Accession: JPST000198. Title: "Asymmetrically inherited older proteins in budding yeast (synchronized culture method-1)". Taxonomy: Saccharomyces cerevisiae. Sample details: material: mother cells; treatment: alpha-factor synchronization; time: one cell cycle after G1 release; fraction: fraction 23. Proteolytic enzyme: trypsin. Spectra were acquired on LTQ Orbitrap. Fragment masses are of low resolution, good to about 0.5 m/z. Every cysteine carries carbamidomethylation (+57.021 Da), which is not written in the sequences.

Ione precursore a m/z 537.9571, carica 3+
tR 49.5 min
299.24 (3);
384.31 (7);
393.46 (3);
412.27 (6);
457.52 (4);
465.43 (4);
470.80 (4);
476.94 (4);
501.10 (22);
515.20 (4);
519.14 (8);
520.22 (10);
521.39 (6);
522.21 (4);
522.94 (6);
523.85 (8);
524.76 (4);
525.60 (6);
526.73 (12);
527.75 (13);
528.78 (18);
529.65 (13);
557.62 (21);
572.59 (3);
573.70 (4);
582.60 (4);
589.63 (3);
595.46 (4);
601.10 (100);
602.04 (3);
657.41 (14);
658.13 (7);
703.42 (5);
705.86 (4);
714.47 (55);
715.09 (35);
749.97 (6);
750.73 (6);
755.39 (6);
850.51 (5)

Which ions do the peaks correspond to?
y9^2 557.62
y10^2 601.10
y12^2 714.47
y13^2 749.97
b3 299.24
b4 412.27
y8^2 or y4 501.10
y5 or y11^2 657.41

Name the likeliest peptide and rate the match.
LANISISQQRPNDR
ID confidence: 0.99

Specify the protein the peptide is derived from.
Elongation factor 1 alpha-like protein (HBS1, P32769), residues 101 to 114.